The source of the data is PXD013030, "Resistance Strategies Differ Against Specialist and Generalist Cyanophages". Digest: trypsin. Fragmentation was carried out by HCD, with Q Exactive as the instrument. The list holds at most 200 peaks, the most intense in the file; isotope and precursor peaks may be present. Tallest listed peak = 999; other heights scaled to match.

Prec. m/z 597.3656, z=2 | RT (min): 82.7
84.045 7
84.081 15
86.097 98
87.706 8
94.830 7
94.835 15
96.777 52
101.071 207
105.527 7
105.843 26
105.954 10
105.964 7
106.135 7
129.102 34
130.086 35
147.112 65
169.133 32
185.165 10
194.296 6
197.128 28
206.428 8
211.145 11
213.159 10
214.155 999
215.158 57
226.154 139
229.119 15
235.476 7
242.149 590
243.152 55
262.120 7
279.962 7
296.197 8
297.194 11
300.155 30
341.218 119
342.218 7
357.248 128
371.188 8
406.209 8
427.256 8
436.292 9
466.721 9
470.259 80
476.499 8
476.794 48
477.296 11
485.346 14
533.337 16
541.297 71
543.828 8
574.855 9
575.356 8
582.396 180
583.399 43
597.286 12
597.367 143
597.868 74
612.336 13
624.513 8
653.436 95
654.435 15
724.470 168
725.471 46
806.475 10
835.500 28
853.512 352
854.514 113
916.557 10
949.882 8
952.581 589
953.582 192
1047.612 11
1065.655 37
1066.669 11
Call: [+57.0215]-ALVEAAPKPIK 80%
Precursor neutral mass: 1192.717 Da
Explained peaks: 84.045 -> immonium E-H2O | 84.081 -> immonium K-NH3 | 86.097 -> immonium L/I | 101.071 -> a1 | 129.102 -> y1-H2O | 130.086 -> y1-NH3 | 147.112 -> y1 | 185.165 -> internal LV-CO | 211.145 -> internal PI | 213.159 -> internal LV | 214.155 -> a2 | 215.158 -> a2 M+1 | 226.154 -> internal PK | 229.119 -> internal VE | 242.149 -> b2 | 243.152 -> b2 M+1 | 297.194 -> internal APK | 300.155 -> internal VEA | 341.218 -> b3 | 342.218 -> b3 M+1 | 357.248 -> y3 | 427.256 -> y8^2 | 436.292 -> internal PKPI | 470.259 -> b4 | 476.794 -> y9^2 | 477.296 -> y9^2 M+1 | 485.346 -> y4 | 533.337 -> y10^2 | 541.297 -> b5 | 582.396 -> y5 | 583.399 -> y5 M+1 | 597.367 -> precursor^2 | 597.868 -> precursor^2 M+1 | 612.336 -> b6 | 653.436 -> y6 | 654.435 -> y6 M+1 | 724.470 -> y7 | 725.471 -> y7 M+1 | 835.500 -> y8-H2O | 853.512 -> y8 | 854.514 -> y8 M+1 | 952.581 -> y9 | 953.582 -> y9 M+1 | 1047.612 -> b10 | 1065.655 -> y10